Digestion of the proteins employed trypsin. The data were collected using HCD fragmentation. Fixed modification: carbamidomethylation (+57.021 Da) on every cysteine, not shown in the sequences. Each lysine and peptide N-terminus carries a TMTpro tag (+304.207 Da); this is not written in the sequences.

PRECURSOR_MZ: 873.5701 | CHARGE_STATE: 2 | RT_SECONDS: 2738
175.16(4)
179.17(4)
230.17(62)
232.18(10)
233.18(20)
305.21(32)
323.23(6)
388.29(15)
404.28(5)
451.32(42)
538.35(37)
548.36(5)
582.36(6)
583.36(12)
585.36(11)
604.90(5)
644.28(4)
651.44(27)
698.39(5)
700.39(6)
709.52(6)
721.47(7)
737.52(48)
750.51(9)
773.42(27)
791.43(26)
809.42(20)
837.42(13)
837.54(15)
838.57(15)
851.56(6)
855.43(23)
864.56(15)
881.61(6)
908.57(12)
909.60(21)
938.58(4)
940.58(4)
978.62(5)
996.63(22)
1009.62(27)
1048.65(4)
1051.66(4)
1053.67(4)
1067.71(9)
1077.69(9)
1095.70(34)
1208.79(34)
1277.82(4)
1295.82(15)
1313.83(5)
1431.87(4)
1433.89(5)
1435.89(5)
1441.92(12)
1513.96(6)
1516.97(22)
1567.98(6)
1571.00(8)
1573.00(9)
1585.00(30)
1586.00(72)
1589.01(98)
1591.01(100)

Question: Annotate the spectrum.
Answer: cleaved tag at 305.21, y1 at 451.32, y2 at 538.35, b5^2 at 548.36, b6^2 at 604.90, y3 at 651.44, a1 at 709.52, b1 at 737.52, y4 at 750.51, y5 at 837.54, b2 at 838.57, prec-18^2 at 864.56, a3 at 881.61, y6 at 908.57, b3 at 909.60, b4-18 at 978.62, b4 at 996.63, y7 at 1009.62, a5 at 1067.71, b5-18 at 1077.69, b5 at 1095.70, b6 at 1208.79, b7-18 at 1277.82, b7 at 1295.82

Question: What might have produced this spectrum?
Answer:
1. KTASVLSK - 99%

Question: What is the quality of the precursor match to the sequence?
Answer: Theoretical m/z 873.5689; mass error +1.4 ppm.

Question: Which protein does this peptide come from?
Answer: Ribosomal L1 domain-containing protein 1 (RSL1D1, O76021, Homo sapiens), residues 311 to 318.

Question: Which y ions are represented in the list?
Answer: y1, y2, y3, y4, y5, y6 and y7.